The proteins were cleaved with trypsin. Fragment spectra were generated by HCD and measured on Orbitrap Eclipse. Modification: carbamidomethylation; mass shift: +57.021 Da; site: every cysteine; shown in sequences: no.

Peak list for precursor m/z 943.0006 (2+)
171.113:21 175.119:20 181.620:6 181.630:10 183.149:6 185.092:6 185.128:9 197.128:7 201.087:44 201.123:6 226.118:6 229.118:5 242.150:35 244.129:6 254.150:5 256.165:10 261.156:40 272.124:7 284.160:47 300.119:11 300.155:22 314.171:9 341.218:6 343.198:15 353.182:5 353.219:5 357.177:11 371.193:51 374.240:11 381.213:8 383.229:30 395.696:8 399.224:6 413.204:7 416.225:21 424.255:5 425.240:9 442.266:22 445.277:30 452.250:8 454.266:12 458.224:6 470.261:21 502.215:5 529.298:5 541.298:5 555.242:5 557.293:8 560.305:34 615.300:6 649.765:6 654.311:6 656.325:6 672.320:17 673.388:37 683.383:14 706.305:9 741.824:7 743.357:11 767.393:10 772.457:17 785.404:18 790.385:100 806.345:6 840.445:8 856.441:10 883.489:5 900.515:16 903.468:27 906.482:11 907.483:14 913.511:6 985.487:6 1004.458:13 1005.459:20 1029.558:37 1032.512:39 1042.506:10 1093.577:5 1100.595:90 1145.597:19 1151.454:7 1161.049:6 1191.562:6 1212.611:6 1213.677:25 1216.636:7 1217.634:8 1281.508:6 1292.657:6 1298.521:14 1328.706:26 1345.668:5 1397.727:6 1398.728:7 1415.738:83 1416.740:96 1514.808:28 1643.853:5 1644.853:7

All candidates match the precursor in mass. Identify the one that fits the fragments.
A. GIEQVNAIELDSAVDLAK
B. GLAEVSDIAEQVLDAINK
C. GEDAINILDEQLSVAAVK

GLAEVSDIAEQVLDAINK, option B.

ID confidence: high, 99%
What each peak is: 171.113 b(2), 185.128 internal-LA, 201.087 internal-AE, 201.123 internal-EV-CO, 229.118 internal-EV, 242.150 b(3), 244.129 y(2)-NH3, 261.156 y(2), 300.155 internal-AEV, 314.171 internal-LAE, 341.218 internal-QVL, 343.198 a(4), 353.182 b(4)-H2O, 357.177 internal-EQV, 371.193 b(4), 374.240 y(3), 399.224 internal-VLDA, 442.266 a(5), 445.277 y(4), 452.250 b(5)-H2O, 470.261 b(5), 529.298 a(6), 557.293 b(6), 560.305 y(5), 654.311 b(7)-H2O, 672.320 b(7), 673.388 y(6), 767.393 b(8)-H2O, 772.457 y(7), 785.404 b(8), 856.441 b(9), 883.489 y(8)-NH3, 900.515 y(8), 985.487 b(10), 1029.558 y(9), 1100.595 y(10), 1212.611 b(12), 1213.677 y(11), 1328.706 y(12), 1397.727 y(13)-H2O, 1398.728 y(13)-H2O M+1, 1415.738 y(13), 1416.740 y(13) M+1, 1514.808 y(14), 1643.853 y(15), 1644.853 y(15) M+1
Probably mixed in: DTTLTCNTDEFIAEALELPNFQER (3+, m/z 943.11): 175.119 y(1), 790.385 y(6), 903.468 y(7), 1032.512 y(8), 1145.597 y(9), 1151.454 b(10), 1216.636 y(10), 1298.521 b(11), 1345.668 y(11)